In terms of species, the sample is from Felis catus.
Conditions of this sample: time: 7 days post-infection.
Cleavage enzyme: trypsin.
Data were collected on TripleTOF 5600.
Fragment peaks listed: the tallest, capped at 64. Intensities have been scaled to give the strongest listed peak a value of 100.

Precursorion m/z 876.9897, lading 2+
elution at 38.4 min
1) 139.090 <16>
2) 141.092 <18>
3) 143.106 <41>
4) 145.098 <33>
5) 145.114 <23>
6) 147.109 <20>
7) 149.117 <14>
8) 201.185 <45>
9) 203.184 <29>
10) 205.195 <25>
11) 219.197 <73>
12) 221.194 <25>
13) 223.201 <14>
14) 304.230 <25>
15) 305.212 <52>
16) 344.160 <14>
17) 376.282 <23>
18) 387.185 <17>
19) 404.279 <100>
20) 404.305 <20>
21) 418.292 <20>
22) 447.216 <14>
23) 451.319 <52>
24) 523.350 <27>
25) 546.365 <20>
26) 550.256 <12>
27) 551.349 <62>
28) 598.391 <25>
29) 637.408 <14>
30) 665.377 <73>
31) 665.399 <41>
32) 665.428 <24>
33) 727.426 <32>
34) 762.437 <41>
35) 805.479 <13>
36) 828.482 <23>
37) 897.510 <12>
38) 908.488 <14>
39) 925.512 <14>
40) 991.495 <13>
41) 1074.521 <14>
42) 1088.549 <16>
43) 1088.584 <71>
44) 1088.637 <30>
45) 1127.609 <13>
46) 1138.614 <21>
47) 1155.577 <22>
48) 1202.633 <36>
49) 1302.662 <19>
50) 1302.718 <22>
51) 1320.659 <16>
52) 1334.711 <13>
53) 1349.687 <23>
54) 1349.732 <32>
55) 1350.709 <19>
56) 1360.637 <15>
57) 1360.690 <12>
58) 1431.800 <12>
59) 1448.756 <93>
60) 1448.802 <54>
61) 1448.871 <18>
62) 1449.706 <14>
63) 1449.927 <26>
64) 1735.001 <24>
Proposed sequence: (+304.21)-VFNPYTEFK(+304.21) (prob. 99%)
Modified residues: an iTRAQ 8-plex tag on the N-terminus and an iTRAQ 8-plex tag on K9
Formula: C70[13C]14H125N17[15N]2O21
Bond coverage: 8 of 8
Protein: EF-hand domain-containing protein (EFHD2, A0ABI8AK86)
Observed mass: 1751.965 Da
Interpreted peaks: tag ion (305.212), a1 (376.282), b1 (404.279), y1 (451.319), a2 (523.350), b2 (551.349), y2 (598.391), a3 (637.408), b3 (665.399), y3 (727.426), b4 (762.437), y4 (828.482), a5 (897.510), b5-NH3 (908.488), b5 (925.512), y6 (1088.584), b7 (1155.577), y7 (1202.633), b8 (1302.662), y8 (1349.687)